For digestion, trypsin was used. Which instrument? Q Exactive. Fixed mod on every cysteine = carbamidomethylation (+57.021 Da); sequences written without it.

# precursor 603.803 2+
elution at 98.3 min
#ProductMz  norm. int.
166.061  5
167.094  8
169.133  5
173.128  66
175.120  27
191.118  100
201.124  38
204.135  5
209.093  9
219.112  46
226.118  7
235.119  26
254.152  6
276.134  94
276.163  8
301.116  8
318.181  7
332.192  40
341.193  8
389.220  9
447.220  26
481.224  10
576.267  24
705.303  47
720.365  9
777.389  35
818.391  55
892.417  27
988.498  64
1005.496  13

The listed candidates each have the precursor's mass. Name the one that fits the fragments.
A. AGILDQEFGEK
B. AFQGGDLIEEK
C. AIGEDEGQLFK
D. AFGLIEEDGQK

Candidate D: AFGLIEEDGQK. Matches (b and y ions) = 0 for A, 2 for B, 0 for C and 9 for D.

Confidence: very high, 99%
Peaks accounted for: 191.118 -> a2+; 219.112 -> b2+; 276.134 -> b3+; 301.116 -> int(DGQ); 318.181 -> int(FGL); 332.192 -> y3+; 389.220 -> b4+; 447.220 -> y4+; 576.267 -> y5+; 705.303 -> y6+; 818.391 -> y7+; 988.498 -> y9+